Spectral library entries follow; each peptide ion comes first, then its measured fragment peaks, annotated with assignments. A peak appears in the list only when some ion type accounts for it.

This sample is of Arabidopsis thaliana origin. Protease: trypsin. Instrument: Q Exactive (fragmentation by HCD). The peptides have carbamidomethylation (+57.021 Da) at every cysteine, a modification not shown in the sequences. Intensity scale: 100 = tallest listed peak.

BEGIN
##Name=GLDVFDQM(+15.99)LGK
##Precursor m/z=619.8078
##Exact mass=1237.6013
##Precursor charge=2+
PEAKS
86.097; 87 imm L/I
101.071; 9 imm Q
120.081; 38 imm F
129.102; 39 y1-H2O
143.118; 100 a2
147.112; 8 y1
171.112; 43 b2
186.124; 10 y2-H2O
187.107; 39 y2-NH3
204.135; 11 y2
263.102; 12 internal FD
286.140; 49 b3
317.219; 13 y3
400.255; 13 y4-CH4SO
464.254; 13 y4
643.342; 15 y6-CH4SO
854.403; 12 y7
END
How sure: 99%

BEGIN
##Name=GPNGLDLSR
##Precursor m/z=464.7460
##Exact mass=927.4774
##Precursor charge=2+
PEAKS
70.066; 100 imm P
86.097; 48 imm L/I
87.056; 29 imm N
112.087; 4 imm R-NH3
127.087; 72 a2
155.082; 25 b2
158.093; 7 y1-NH3
175.118; 22 y1
212.103; 6 internal PN
245.125; 6 y2-NH3
252.097; 7 b3-NH3
262.150; 10 y2
269.123; 5 b3
375.234; 29 y3
456.231; 4 precursor-NH3++
490.261; 29 y4
603.346; 6 y5
660.366; 32 y6
757.377; 15 y7-NH3
774.406; 32 y7
END
How sure: 99%

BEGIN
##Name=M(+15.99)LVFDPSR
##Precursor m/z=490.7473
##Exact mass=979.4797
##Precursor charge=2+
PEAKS
70.066; 13 imm P
72.081; 21 imm V
86.097; 21 imm L/I
120.081; 9 imm F
175.119; 18 y1
197.129; 5 b2-CH4SO
233.132; 46 a2
261.126; 19 b2
296.197; 8 b3-CH4SO
341.192; 7 y3-H2O
359.203; 100 y3
360.199; 16 b3
474.229; 3 y4
621.299; 15 y5
720.367; 16 y6
833.444; 3 y7
END
How sure: 99%